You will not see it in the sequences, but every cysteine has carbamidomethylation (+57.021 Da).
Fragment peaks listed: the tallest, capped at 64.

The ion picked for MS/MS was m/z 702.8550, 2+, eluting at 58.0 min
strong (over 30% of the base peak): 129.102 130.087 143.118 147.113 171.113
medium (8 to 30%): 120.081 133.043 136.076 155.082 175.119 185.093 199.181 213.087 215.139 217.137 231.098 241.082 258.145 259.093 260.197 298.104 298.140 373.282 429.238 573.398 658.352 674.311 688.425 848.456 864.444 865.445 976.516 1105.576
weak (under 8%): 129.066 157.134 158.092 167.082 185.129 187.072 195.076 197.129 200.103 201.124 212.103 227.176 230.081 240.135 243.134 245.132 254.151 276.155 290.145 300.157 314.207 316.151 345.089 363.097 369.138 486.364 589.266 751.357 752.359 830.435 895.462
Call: GIEEGACN(deam)SILIK (99%)
PTMs: deamidation on N8
Chemical formula: C59H101N15O22S
Share of listed intensity explained: 63%
Observed mass: 1403.695 Da
Peak identities:
* 143.12 = a(2)
* 129.10 = y(1)-H2O
* 147.11 = y(1)
* 171.11 = b(2)
* 130.09 = y(1)-NH3
* 260.20 = y(2)
* 241.08 = internal-EE-H2O
* 573.40 = y(5)
* 688.43 = y(6)
* 373.28 = y(3)
* 259.09 = internal-EE
* 231.10 = internal-EE-CO
* 976.52 = y(9)
* 133.04 = Imm-C(cam)
* 848.46 = y(7)
* 215.14 = internal-IE-CO
* 199.18 = internal-IL-CO
* 429.24 = internal-N(deam)SIL
* 298.14 = internal-N(deam)SI-H2O
* 201.12 = internal-SI
* 243.13 = internal-IE
* 314.21 = internal-SIL
* 316.15 = internal-N(deam)SI
* 227.18 = internal-IL
* 300.16 = b(3)
* 486.36 = y(4)
* 345.09 = internal-CN(deam)S-H2O
* 363.10 = internal-CN(deam)S
* 129.07 = internal-GA
* 187.07 = internal-EG

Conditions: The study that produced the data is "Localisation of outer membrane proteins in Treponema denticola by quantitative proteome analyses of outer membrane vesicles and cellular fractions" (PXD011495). Taxon: Treponema denticola ATCC 35405. SDS-PAGE for 6 min, in-gel trypsin digestion, Orbitrap (Q Exactive) LC-MS/MS, label-free quantification with MaxQuant. Experimental condition: strain: ATCC 35405. Digestion of the proteins employed trypsin. Instrument: Q Exactive, HCD.